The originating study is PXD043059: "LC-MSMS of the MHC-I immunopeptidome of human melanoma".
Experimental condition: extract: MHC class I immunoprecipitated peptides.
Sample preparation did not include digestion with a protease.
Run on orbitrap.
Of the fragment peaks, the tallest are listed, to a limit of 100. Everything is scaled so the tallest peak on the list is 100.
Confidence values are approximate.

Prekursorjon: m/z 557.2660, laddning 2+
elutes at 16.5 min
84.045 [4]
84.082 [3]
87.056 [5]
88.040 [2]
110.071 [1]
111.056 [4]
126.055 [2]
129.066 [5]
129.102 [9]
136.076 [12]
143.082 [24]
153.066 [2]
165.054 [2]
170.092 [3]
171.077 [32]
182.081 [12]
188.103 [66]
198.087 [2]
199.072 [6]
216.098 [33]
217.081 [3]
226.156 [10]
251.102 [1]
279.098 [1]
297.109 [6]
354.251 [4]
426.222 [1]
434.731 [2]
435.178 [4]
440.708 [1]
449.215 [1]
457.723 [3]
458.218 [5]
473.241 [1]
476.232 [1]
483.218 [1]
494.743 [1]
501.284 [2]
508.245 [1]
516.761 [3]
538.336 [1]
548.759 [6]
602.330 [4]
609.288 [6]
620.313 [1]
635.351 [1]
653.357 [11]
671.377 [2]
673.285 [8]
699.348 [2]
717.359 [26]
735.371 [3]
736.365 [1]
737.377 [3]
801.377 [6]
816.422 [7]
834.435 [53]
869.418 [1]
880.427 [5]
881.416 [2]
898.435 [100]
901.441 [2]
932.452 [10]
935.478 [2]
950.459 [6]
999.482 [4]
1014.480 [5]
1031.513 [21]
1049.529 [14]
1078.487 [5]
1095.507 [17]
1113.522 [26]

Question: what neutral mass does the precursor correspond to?
1112.517 Da, calculated as (m/z − 1.00728) × 2.

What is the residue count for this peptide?
It has 9 residues.

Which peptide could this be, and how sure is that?
NTPKKM[+15.9949]TDY (99%)

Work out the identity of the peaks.
Imm-K-NH3 = 84.08; a1 = 87.06; Imm-D = 88.04; Imm-Y = 136.08; y1 = 182.08; a2 = 188.10; b2-H2O = 198.09; b2-NH3 = 199.07; b2 = 216.10; internal-TD = 217.08; internal-PK = 226.16; y2-H2O = 279.10; y2 = 297.11; internal-PKK = 354.25; b8-H2O^2+ = 457.72; b8-NH3^2+ = 458.22; internal-PKKM[+15.9949] = 501.28; prec-NH3^2+ = 548.76; internal-PKKM[+15.9949]T = 602.33; y5-CH4SO = 609.29; y5 = 673.29; b6-NH3 = 699.35; internal-PKKM[+15.9949]TD = 717.36; y6 = 801.38; y7-CH4SO = 834.44; y7-H2O = 880.43; y7-NH3 = 881.42; y7 = 898.44; b8 = 932.45; y8-CH4SO = 935.48; y8 = 999.48; prec = 1113.52

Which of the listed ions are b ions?
b2 and b8.

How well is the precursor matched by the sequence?
Against the calculated m/z of 557.2659, the error is +0.2 ppm.

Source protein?
26S proteasome non-ATPase regulatory subunit 8 (PSMD8, P48556), residues 294 to 302.